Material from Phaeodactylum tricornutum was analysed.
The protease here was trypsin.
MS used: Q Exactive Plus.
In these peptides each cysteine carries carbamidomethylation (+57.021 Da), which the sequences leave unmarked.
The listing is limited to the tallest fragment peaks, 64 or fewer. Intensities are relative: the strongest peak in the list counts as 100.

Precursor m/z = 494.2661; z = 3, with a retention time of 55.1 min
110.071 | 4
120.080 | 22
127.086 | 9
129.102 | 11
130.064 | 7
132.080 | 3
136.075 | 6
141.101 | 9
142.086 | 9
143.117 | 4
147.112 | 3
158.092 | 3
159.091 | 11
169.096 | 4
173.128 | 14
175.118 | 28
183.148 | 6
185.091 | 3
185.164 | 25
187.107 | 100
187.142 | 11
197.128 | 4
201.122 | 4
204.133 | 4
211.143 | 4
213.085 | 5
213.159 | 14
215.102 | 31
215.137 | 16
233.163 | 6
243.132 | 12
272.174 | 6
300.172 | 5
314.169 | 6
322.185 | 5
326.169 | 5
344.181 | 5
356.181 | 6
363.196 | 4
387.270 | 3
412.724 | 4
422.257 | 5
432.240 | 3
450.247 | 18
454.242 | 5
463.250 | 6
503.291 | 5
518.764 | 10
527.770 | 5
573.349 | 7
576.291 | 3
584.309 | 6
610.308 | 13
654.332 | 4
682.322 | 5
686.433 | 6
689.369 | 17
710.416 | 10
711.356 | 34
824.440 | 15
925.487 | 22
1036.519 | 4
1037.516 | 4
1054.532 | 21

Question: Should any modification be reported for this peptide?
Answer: None.

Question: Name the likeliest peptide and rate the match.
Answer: DVVLETLTCFKR [0.99]

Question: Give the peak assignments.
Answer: 120.080: immonium F; 158.092: y1-NH3+; 175.118: y1+; 185.164: int VL-CO; 187.107: a2+; 187.142: int TL-CO; 197.128: int TL-H2O; 213.159: int VL; 215.102: b2+; 215.137: int TL; 243.132: int LE; 314.169: b3+; 326.169: int LET-H2O; 344.181: int LET; 356.181: y5++; 412.724: y6++; 454.242: y7-H2O++; 463.250: y7++; 518.764: y8-H2O++; 527.770: y8++; 584.309: y9++; 610.308: y4+; 711.356: y5+; 824.440: y6+; 925.487: y7+; 1036.519: y8-H2O+; 1037.516: y8-H2O+ isotope; 1054.532: y8+

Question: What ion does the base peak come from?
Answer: m/z 187.107 is labelled a2+, which refers to the first 2 residues (DV), charge 1+, minus CO.

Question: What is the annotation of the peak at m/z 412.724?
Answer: m/z 412.724: y6++, the last 6 residues (LTCFKR), charge 2+.